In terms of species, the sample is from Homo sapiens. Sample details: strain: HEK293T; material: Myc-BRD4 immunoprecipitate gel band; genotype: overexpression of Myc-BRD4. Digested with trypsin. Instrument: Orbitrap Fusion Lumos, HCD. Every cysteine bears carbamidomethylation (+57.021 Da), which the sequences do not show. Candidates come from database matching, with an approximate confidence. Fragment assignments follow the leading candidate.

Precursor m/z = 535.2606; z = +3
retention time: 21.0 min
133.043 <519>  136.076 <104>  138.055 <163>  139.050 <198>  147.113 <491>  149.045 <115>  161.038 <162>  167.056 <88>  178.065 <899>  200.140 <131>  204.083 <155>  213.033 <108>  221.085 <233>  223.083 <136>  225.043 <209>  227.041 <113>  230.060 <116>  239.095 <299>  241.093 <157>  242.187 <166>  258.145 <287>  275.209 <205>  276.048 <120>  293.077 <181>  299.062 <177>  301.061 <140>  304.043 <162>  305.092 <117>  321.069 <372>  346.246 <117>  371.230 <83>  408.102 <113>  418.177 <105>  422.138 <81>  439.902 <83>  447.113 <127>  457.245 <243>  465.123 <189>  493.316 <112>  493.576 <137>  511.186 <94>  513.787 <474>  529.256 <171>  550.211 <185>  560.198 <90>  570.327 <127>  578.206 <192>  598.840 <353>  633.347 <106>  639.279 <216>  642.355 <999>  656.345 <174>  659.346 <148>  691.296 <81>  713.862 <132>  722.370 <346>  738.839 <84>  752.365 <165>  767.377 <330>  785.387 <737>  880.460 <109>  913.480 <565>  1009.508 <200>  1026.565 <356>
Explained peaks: 147.113 [y1 +K]; 275.209 [y2 +K]; 346.246 [y3 +A]; 493.316 [y4 +F]; 656.345 [y5 +M[+31.9898]]; 785.387 [y6 +E]; 913.480 [y7 +K]; 457.245 [y7^2]; 1026.565 [y8 +L]; 513.787 [y8^2]; 570.327 [y9^2 +I]; 598.840 [y10^2 +G]; 642.355 [y11^2 +S]; 722.370 [y12^2 +C]; 321.069 [b2 +CC]; 408.102 [b3 +S]; 465.123 [b4 +G]; 578.206 [b5 +I]; 691.296 [b6 +L]; 767.377 [y6-H2O]; 633.347 [y11-H2O^2]; 713.862 [y12-NH3^2]; 447.113 [b4-H2O]; 560.198 [b5-H2O]; 133.043 [a1]; 293.077 [a2]; 550.211 [a5]; 529.256 [precursor-H2O^3]; 200.140 [internal AK]; 242.187 [internal LK]; 258.145 [internal KE]; 305.092 [internal CSG]; 371.230 [internal LKE]; 418.177 [internal CSGI]; 511.186 [internal EM[+31.9898]FA]
Ranking:
* CCSGILKEM[+31.9898]FAKK: good, 90%
Elemental formula: C67H114N18O21S3; Monoisotopic mass: 1602.7568 Da; Precursor mass error: +2.0 ppm; Intensity explained: 64%; Protein's organism: Homo sapiens; Neutral mass: 1602.760 Da